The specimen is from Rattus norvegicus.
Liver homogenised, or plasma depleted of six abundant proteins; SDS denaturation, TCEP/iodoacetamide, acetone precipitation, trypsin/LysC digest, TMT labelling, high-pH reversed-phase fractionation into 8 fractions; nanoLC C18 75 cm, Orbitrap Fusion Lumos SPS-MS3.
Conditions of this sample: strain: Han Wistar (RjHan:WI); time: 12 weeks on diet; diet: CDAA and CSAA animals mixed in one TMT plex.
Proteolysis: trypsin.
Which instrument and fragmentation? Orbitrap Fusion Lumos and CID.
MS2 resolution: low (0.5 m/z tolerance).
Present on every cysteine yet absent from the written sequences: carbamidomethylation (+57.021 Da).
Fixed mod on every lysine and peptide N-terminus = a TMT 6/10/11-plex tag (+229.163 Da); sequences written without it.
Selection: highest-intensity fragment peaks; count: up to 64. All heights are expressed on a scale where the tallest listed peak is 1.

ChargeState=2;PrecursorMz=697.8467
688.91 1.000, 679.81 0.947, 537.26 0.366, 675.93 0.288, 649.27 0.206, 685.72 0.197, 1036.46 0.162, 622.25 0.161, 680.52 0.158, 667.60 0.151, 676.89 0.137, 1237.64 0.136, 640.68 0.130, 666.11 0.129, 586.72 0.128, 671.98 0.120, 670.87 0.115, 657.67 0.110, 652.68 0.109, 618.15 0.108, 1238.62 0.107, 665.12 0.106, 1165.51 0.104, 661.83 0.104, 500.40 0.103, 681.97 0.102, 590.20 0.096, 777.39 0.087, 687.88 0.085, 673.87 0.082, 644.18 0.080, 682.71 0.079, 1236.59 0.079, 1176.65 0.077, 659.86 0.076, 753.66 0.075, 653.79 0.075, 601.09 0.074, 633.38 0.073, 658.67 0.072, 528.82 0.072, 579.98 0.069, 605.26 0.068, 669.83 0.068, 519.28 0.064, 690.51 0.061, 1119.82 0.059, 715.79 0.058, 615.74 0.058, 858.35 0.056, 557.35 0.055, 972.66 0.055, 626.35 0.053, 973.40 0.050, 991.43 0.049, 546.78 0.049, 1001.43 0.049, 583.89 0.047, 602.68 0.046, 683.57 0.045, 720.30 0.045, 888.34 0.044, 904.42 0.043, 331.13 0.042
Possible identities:
- ECVATNSAGTR, high, 99%
Precursor mass error: -2.5 ppm; Share of listed intensity explained: 22%; Bonds covered: 5 of 10; Termini: one end was not made by the enzyme; Stretches of unproven order: C2-V3, A4-T5, A8-R11
Annotated peaks:
688.91 1.000 = parent-H2O²⁺, 679.81 0.947 = none, 537.26 0.366 = none, 675.93 0.288 = none, 649.27 0.206 = none, 685.72 0.197 = none, 1036.46 0.162 = y10, 622.25 0.161 = none, 680.52 0.158 = none, 667.60 0.151 = none, 676.89 0.137 = none, 1237.64 0.136 = none, 640.68 0.130 = none, 666.11 0.129 = none, 586.72 0.128 = none, 671.98 0.120 = none, 670.87 0.115 = none, 657.67 0.110 = none, 652.68 0.109 = none, 618.15 0.108 = b3, 1238.62 0.107 = none, 665.12 0.106 = none, 1165.51 0.104 = none, 661.83 0.104 = none, 500.40 0.103 = none, 681.97 0.102 = none, 590.20 0.096 = a3, 777.39 0.087 = y8, 687.88 0.085 = none, 673.87 0.082 = none, 644.18 0.080 = none, 682.71 0.079 = none, 1236.59 0.079 = none, 1176.65 0.077 = none, 659.86 0.076 = none, 753.66 0.075 = none, 653.79 0.075 = none, 601.09 0.074 = none, 633.38 0.073 = none, 658.67 0.072 = none, 528.82 0.072 = none, 579.98 0.069 = none, 605.26 0.068 = y6, 669.83 0.068 = none, 519.28 0.064 = none, 690.51 0.061 = none, 1119.82 0.059 = none, 715.79 0.058 = none, 615.74 0.058 = none, 858.35 0.056 = y9-H2O, 557.35 0.055 = none, 972.66 0.055 = none, 626.35 0.053 = none, 973.40 0.050 = b7-H2O, 991.43 0.049 = b7, 546.78 0.049 = none, 1001.43 0.049 = none, 583.89 0.047 = none, 602.68 0.046 = none, 683.57 0.045 = none, 720.30 0.045 = none, 888.34 0.044 = none, 904.42 0.043 = b6, 331.13 0.042 = a1